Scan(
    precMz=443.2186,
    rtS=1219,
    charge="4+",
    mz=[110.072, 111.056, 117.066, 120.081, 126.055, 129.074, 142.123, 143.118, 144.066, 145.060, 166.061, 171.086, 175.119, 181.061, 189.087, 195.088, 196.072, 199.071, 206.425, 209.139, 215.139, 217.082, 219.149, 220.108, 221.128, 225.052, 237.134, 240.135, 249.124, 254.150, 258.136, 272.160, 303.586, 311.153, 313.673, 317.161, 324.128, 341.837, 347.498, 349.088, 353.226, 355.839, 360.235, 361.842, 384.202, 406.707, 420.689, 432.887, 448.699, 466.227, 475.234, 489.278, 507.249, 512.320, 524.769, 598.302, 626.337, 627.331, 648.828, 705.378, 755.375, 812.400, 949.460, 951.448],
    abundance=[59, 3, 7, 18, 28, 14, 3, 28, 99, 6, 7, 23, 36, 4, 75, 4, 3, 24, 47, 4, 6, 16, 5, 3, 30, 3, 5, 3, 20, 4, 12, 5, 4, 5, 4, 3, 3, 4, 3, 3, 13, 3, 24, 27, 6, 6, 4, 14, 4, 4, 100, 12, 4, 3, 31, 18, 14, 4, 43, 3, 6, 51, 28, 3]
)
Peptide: DTSGLTFVHGEHEGKR
Confidence in the match: 99%
Lower-ranked matches: none
Formula: C75H116N24O26; Calculated monoisotopic mass: 1768.8493 Da; Share of listed intensity explained: 65%; Protein match: ASCH domain-containing protein (PF1155, Q8U1Q0); Protein's organism: Pyrococcus furiosus; Precursor neutral mass: 1768.845 Da; Order not shown by the fragments: D1-T2, S3-L5, G14-K15
Peaks accounted for: imm H (110.07) | int. SG-CO (117.07) | imm F (120.08) | int. SG (145.06) | y1 (175.12) | a2 (189.09) | int. HG (195.09) | b2-H2O (199.07) | int. VH-CO (209.14) | int. LT (215.14) | b2 (217.08) | int. TF-CO (221.13) | int. VH (237.13) | int. TF (249.12) | int. GLT-H2O (254.15) | int. GLT (272.16) | y5 2+ (313.67) | y8 3+ (317.16) | int. HGE (324.13) | y3 (360.24) | int. FVH (384.20) | y7 2+ (406.71) | y11 3+ (432.89) | y8-H2O 2+ (466.23) | y8 2+ (475.23) | y4 (489.28) | y9 2+ (524.77) | y10 2+ (598.30) | y5 (626.34) | y11 2+ (648.83) | y6 (755.38) | y7 (812.40) | y8 (949.46)

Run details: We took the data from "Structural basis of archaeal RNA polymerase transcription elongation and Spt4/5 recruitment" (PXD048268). Source species: Pyrococcus furiosus. Sample conditions: strain: HisOnly; material: His-tag affinity eluate from cell lysate; genotype: plasmid expressing 6xHis-tag only; treatment: pulldown bait: His-tag only (control); time: 12 hours growth; medium: half-strength SME with yeast extract, peptone, pyruvate; setting: 95 °C, anaerobic. The proteins were cleaved with trypsin. Spectrometer: Q Exactive HF.